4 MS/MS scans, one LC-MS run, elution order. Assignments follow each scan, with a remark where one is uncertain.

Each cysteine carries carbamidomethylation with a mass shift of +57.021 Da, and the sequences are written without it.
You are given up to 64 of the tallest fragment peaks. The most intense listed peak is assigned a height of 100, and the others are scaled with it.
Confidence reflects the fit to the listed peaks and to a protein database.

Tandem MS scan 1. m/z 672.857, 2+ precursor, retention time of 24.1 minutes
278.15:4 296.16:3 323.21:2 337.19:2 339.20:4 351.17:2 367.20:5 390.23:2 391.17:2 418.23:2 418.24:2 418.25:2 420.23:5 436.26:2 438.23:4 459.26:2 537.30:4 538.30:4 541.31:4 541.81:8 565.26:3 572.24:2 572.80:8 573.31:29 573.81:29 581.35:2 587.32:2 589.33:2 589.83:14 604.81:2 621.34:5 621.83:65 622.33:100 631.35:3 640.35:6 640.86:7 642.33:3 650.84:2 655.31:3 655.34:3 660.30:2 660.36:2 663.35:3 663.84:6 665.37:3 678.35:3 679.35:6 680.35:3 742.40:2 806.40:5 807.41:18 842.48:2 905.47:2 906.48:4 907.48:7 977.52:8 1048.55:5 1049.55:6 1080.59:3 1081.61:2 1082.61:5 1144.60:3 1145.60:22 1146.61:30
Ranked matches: no confident match
Part of the spectrum fits: TPPAAVQLM[+15.9949]EAAK (2+, m/z 671.85): b4 367.20, y4 418.23, b6 537.30, y5 565.26, y6 678.35, y8 905.47, y11 1144.60

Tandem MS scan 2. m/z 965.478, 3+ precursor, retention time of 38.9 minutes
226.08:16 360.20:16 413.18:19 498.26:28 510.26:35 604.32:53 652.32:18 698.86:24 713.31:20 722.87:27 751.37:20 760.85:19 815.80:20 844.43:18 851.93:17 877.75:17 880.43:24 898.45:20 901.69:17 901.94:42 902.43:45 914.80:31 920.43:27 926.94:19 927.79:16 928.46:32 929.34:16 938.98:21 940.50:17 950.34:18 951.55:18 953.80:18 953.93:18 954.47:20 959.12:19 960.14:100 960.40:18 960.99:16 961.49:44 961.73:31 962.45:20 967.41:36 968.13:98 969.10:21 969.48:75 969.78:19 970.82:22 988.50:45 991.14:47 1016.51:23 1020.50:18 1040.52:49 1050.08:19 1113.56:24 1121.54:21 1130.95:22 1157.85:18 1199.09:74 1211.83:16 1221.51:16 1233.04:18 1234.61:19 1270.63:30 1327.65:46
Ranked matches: no confident match

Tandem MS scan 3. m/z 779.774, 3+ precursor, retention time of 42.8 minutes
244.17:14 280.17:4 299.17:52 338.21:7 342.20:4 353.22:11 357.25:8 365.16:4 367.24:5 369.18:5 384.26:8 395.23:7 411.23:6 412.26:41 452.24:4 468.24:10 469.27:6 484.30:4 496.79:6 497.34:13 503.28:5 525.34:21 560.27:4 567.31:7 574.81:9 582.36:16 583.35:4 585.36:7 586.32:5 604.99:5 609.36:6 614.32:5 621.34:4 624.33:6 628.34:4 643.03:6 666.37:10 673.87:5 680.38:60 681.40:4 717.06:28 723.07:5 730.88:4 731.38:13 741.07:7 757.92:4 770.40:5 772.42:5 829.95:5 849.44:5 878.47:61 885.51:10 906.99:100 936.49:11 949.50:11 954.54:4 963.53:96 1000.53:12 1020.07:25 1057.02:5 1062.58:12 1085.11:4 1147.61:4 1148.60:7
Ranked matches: no reliable match
Part of the spectrum fits: VAQIIGPVVDVVFNGKDVELPK (3+, m/z 779.44): y2 244.17, b3 299.17, y3 357.25, b4 412.26, b5 525.34, b6 582.36, y5 585.36

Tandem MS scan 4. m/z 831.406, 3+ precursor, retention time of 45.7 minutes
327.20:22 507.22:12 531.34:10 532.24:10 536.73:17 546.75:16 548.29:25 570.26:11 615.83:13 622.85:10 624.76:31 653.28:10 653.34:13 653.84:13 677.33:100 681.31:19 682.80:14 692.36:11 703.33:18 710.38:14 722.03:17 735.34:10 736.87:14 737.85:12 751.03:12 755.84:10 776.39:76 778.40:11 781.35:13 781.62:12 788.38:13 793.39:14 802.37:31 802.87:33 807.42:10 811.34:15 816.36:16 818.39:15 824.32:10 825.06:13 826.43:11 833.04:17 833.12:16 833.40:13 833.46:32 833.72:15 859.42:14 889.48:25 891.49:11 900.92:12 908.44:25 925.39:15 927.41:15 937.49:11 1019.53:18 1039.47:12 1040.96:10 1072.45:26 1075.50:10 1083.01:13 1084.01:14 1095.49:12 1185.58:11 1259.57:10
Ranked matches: unknown

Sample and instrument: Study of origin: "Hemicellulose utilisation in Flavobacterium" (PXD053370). The analysed material came from Flavobacterium sp. F52. Cultures harvested at mid-late growth, lysed by boiling in LDS buffer, single SDS-PAGE gel band excised, reduced/alkylated, trypsin digested; nanoLC-ESI-MS/MS on Orbitrap Fusion, 60 min gradient, 25 cm column; MaxQuant LFQ. The sample: material: whole cells; medium: minimal A medium with glucose. Protease: trypsin. Data acquired on Orbitrap Fusion.